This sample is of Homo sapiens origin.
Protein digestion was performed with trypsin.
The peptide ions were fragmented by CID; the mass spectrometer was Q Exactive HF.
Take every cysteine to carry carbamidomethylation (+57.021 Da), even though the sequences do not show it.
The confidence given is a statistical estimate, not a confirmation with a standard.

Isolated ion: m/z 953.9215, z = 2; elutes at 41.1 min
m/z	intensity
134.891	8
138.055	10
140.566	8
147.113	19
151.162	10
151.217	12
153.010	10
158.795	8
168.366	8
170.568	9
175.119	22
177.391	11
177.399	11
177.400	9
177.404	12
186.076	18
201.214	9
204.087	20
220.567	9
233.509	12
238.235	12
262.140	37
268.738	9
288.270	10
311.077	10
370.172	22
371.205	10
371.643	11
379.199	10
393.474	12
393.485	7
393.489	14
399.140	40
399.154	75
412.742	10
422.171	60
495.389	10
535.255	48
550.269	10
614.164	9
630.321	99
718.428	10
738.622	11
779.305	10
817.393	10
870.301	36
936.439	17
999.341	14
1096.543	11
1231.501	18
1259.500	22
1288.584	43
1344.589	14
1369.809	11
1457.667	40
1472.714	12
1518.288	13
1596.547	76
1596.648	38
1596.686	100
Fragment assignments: 147.113 -> y1 +K | 262.140 -> y2 +D | 422.171 -> y3 +C | 535.255 -> y4 +L | 1288.584 -> y11 | 870.301 -> b9 | 999.341 -> b10 +E | 1259.500 -> b12 +IF | 1231.501 -> a12
Sequence: NSGSCLGGDEIFLLCDK and a sodium ion in place of a proton (+21.982 Da), position not fixed by the fragments - good
Protein match: Transcription factor p65 (RELA, Q04206)
Position in protein: 202-218
Observed mass: 1905.828 Da